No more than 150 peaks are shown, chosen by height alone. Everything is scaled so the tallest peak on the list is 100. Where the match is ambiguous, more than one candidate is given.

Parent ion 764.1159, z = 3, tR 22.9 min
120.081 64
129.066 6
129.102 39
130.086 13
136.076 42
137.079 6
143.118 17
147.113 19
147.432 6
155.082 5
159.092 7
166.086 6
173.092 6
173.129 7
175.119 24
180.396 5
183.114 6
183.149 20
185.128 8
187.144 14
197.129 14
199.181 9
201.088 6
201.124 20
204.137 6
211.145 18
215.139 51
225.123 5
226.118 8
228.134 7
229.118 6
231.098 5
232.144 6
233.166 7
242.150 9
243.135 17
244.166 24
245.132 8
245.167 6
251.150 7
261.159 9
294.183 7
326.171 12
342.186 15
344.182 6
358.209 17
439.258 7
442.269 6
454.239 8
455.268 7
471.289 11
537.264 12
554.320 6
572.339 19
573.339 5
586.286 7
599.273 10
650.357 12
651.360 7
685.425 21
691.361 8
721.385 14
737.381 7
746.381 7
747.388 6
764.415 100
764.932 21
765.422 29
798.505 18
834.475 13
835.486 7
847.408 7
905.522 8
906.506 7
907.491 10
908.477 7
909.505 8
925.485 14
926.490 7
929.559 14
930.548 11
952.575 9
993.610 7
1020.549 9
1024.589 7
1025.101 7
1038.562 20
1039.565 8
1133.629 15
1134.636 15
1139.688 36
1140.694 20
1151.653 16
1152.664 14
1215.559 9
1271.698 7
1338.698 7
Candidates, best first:
- ELTLM(ox)ALHIIPLMLLTINPK 99%
PTMs: oxidation on M5 | Formula: C106H184N24O27S2 | Calculated monoisotopic mass: 2289.3204 Da | Precursor error: +2.4 ppm | Explained intensity: 40% | Backbone bonds with an ion: 13 of 19 | Measured neutral mass: 2289.326 Da | Order not fixed by the main ion series: E1-L2, L4-H8, P11-L12
Peak labels: 215.139 [a2] | 129.102 [y1-H2O] | 1139.688 [y10] | 244.166 [y2] | 685.425 [y6] | 1038.562 [b9] | 1140.694 [y10 13C] | 572.339 [y5] | 147.113 [y1] | 798.505 [y7] | 358.209 [y3] | 243.135 [b2] | 1151.653 [b10] | 342.186 [internal PLM] | 1134.636 [b10-H2O 13C] | 1133.629 [b10-H2O] | 929.559 [y8] | 925.485 [b8] | 1152.664 [b10 13C] | 130.086 [y1-NH3] | 326.171 [b3-H2O] | 471.289 [y4] | 1020.549 [b9-H2O] | 454.239 [b8-H2O²⁺] | 1039.565 [b9 13C] | 926.490 [b8 13C] | 586.286 [b5-H2O] | 455.268 [internal IPLM] | 439.258 [b4-H2O] | 344.182 [b3] | 245.167 [y2 13C] | 442.269 [internal LTIN] | 573.339 [y5 13C] | 225.123 [b2-H2O]

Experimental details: Sample details: strain: H9c2. The sample was digested using trypsin. For these spectra the fragmentation method was HCD.